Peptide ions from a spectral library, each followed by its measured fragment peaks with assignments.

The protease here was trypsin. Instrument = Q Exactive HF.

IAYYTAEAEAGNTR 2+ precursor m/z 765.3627
119.049,32
120.081,48
129.102,72
130.086,16
136.076,999 <immonium Y>
145.097,12 <internal TA-CO>
147.113,31
157.134,138 <a2>
158.093,11 <y1-NH3>
173.092,47 <internal TA>
175.119,93 <y1>
185.129,302 <b2>
185.164,11
197.130,11
199.180,18
201.087,44 <internal AE>
204.135,13
207.113,37 <internal AY-CO>
210.026,37
215.139,11
235.108,75 <internal AY>
237.124,41 <internal YT-CO>
243.134,14
247.108,51 <internal YT-H2O>
265.118,44 <internal YT>
268.167,12
272.126,16 <internal AEA>
276.166,39 <y2>
286.176,13
299.139,236 <internal YY-CO>
299.174,15
302.135,18 <internal TAE>
303.170,137
318.146,45 <internal YTA-H2O>
327.133,94 <internal YY>
327.202,11
336.154,15 <internal YTA>
339.205,31
348.192,217 <b3>
355.163,11
360.193,16
370.177,15
373.179,40
383.159,11
386.213,10
389.180,29
390.209,16 <y3>
398.172,41 <internal AYY>
400.258,44
410.170,87 <internal YYT-H2O>
428.180,53 <internal YYT>
430.200,11 <y4-NH3>
431.233,15
447.235,125 <y4>
449.238,14
454.205,12
455.190,11
465.198,16 <internal YTAE>
481.207,63
483.259,34
499.214,16
501.240,47 <y5-NH3>
502.267,10
518.270,311 <y5>
519.266,42
542.265,11
549.278,10
552.245,12
567.284,11
570.262,15
582.771,29 <y11-H2O++>
610.250,10
647.314,255 <y6>
664.296,38 <y12-H2O++>
681.290,11
699.305,14
701.338,45
718.349,503 <y7>
729.379,32
747.374,41
748.361,11
829.385,63 <y8-H2O>
830.368,29 <y8-NH3>
847.392,465 <y8>
882.414,11
883.400,11
900.423,13 <y9-H2O>
918.428,694 <y9>
975.454,40
1001.460,55 <y10-H2O>
1019.476,870 <y10>
1084.509,14
1148.498,16
1164.528,48 <y11-H2O>
1182.541,453 <y11>
1240.593,18
1327.588,18 <y12-H2O>
1345.603,187 <y12>
1416.625,63
Confidence: confident

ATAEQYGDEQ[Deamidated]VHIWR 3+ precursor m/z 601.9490
127.087,164
129.066,221
129.103,631
130.087,141
136.065,64
136.076,999 <immonium Y>
143.118,567
145.098,469 <a2>
147.076,63
147.113,229
153.066,76
155.082,806 <b2-H2O>
158.093,157 <y1-NH3>
170.092,133
171.077,67
173.056,64
173.092,669 <b2>
173.128,124
175.119,788 <y1>
181.060,139
181.097,162
183.077,78
185.128,67
185.165,189
198.088,355
199.071,63
199.181,71
201.087,320
201.123,302
204.135,62
213.160,163
216.098,81
217.063,331
226.119,436 <b3-H2O>
229.118,147
240.097,189
240.134,64
247.108,157
252.134,65
258.109,163
258.145,170
260.197,61
262.085,225
264.134,81
278.115,67
280.130,126
297.156,70
298.141,136
304.161,185
306.174,143 <y4++>
329.143,237
336.119,81 <internal YGD>
345.224,512
359.240,62
361.199,571 <y2>
426.197,149
440.276,140
460.252,202
472.278,438
474.284,567 <y3>
475.747,64 <y7-H2O++>
542.269,139 <y8++>
562.293,203
570.278,65
570.778,501 <y9++>
573.340,334
586.365,148
592.800,721
611.342,898 <y4>
612.355,226
651.817,81
652.312,404 <y10++>
688.369,429
699.456,237
707.333,264 <y11-H2O++>
707.828,352 <y11-NH3++>
710.414,477 <y5>
711.407,78
759.401,677
760.389,234
771.859,59 <y12-H2O++>
782.484,132
838.470,69
839.455,297 <y6>
846.483,140
870.424,199
875.412,128
879.543,644
888.445,632
943.549,471
946.453,279
968.492,268 <y7>
987.512,331
1033.484,370
1068.545,61
1074.544,170
1083.514,160 <y8>
1139.545,164
1140.550,553 <y9>
1303.600,306 <y10>
Confidence: confident